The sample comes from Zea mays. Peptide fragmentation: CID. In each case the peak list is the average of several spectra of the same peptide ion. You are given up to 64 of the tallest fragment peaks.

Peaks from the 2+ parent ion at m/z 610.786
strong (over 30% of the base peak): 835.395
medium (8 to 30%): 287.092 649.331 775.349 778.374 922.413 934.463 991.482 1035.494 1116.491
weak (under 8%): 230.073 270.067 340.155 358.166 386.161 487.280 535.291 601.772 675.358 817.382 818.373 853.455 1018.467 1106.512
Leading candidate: NDGVGENFNVR
Reliability: high, 99%
PTMs: none | Elemental formula: C50H77N17O19 | Monoisotopic mass: 1219.5582 Da | Intensity explained: 77% | Order not shown by the fragments: F8-R11
Fragment ions:
230.073	b2
270.067	b3-NH3
287.092	b3
358.166	a4
386.161	b4
535.291	y4
601.772	precursor-H2O(2+)
649.331	y5
778.374	y6
817.382	y7-H2O
818.373	y7-NH3
835.395	y7
934.463	y8
991.482	y9
1106.512	y10